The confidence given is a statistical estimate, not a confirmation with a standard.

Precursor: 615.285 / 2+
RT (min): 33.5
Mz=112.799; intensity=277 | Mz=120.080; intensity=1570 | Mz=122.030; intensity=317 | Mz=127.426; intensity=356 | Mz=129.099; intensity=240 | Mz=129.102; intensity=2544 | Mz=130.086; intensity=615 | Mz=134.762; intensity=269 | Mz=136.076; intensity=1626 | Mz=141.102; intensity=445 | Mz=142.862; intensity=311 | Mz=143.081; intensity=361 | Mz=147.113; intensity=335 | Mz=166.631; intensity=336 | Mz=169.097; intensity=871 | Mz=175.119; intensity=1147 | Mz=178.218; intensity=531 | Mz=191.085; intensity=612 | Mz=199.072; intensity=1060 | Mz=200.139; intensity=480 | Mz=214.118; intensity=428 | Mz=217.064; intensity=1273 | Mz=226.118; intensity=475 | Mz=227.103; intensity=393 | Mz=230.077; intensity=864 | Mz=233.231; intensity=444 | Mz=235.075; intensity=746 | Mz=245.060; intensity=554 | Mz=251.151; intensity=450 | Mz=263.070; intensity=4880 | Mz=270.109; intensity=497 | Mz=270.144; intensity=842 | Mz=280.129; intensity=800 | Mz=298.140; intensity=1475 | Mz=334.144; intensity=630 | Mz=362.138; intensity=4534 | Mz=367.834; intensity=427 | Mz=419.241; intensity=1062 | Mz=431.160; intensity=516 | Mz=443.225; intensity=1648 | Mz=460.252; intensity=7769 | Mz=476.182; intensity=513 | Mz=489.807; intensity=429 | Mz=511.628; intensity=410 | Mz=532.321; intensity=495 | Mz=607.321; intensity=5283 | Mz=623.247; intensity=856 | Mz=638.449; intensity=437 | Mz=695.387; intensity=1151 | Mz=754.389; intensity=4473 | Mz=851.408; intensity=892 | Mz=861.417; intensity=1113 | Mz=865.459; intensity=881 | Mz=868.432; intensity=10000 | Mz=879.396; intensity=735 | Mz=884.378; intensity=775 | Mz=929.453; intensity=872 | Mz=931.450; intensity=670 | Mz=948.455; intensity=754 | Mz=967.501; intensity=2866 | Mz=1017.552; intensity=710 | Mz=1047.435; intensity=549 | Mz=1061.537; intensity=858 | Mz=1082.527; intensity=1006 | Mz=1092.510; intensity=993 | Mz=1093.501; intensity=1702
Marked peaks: 175.119 -> y1, 460.252 -> y4, 607.321 -> y5, 754.389 -> y6, 868.432 -> y7, 967.501 -> y8, 1082.527 -> y9, 263.070 -> b2, 362.138 -> b3, 476.182 -> b4, 623.247 -> b5, 443.225 -> y4-NH3, 851.408 -> y7-NH3, 199.072 -> b2-CH4SO, 245.060 -> b2-H2O, 298.140 -> b3-CH4SO, 235.075 -> a2, 334.144 -> a3, 214.118 -> int. VN, 120.080 -> imm F
Possible identities:
#1 M[+15.9949]DVNFFPSTR	secure
Mods: oxidation on M1
Elemental formula: C54H80N14O17S
Calculated monoisotopic mass: 1228.5547 Da
Matched intensity: 62%
Backbone bonds with an ion: 7 of 9
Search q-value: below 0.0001
Protein: Aspartate carbamoyltransferase catalytic subunit (pyrB, A5FB79)
Protein positions: 230-239
Taxon: Flavobacterium johnsoniae
Neutral mass: 1228.555 Da
Order not shown by the fragments: P7-T9

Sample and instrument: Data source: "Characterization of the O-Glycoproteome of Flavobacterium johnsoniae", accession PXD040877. The sample material stems from Flavobacterium johnsoniae UW101. Recorded for this sample: strain: UW101; extract: SDS-PAGE gel bands, trypsin digest. The proteins underwent trypsin digestion. Tandem mass spectra were obtained on Orbitrap Fusion Lumos.